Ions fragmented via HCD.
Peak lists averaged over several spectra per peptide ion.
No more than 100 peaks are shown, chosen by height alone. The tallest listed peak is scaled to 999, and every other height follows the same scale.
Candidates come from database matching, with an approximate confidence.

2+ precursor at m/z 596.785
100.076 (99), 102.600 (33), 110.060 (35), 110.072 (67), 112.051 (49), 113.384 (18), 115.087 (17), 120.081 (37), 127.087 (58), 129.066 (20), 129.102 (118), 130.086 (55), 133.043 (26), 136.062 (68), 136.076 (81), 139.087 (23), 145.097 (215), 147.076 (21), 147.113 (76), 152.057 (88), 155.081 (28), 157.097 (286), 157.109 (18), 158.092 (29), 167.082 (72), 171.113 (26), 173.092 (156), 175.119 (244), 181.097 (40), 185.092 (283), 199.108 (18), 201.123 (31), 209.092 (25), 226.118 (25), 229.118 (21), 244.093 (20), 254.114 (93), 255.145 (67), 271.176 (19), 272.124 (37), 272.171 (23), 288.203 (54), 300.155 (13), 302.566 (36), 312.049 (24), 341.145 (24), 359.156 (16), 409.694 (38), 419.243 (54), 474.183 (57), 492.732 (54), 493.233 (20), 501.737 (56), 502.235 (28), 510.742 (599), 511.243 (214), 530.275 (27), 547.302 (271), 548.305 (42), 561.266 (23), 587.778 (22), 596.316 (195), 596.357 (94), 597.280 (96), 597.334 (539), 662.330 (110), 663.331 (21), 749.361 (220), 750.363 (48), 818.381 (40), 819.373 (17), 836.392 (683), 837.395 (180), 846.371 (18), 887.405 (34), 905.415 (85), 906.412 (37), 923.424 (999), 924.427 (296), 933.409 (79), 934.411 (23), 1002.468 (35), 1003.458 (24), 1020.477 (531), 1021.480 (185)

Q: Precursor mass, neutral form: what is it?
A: 1191.555 Da, the result of (m/z minus 1.00728) times 2.

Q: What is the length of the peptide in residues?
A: 11 residues in total.

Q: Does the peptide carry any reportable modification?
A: None to report.

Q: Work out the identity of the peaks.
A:
175.119 → y1+ +R
288.203 → y2+ +L
419.243 → y3+ +M
547.302 → y4+ +Q
662.330 → y5+ +D
749.361 → y6+ +S
836.392 → y7+ +S
923.424 → y8+ +S
1020.477 → y9+ +P
510.742 → y9++
561.266 → y10++ +T
173.092 → b2+ +AT
157.109 → y1-H2O+
158.092 → y1-NH3+
271.176 → y2-NH3+
530.275 → y4-NH3+
818.381 → y7-H2O+
819.373 → y7-NH3+
409.694 → y7-H2O++
905.415 → y8-H2O+
1002.468 → y9-H2O+
1003.458 → y9-NH3+
501.737 → y9-H2O++
155.081 → b2-H2O+
145.097 → a2+
587.778 → precursor-H2O++
157.097 → internal PS-CO
167.082 → internal PS-H2O
171.113 → internal TP-CO
181.097 → internal TP-H2O
185.092 → internal PS
199.108 → internal TP
244.093 → internal DQ
254.114 → internal PSS-H2O
272.124 → internal PSS
359.156 → internal PSSS
474.183 → internal PSSSD
502.235 → y9-H2O++ M+1
511.243 → y9++ M+1
548.305 → y4+ M+1
663.331 → y5+ M+1
750.363 → y6+ M+1
837.395 → y7+ M+1
906.412 → y8-H2O+ M+1
924.427 → y8+ M+1
1021.480 → y9+ M+1

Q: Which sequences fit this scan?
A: ATPSSSDQMLR (confidence 99%)

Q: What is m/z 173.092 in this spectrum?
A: m/z 173.092 is assigned as b2+, that is, the first 2 residues (AT), charge 1+.

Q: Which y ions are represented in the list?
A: y1, y2, y3, y4, y5, y6, y7, y8, y9 and y10.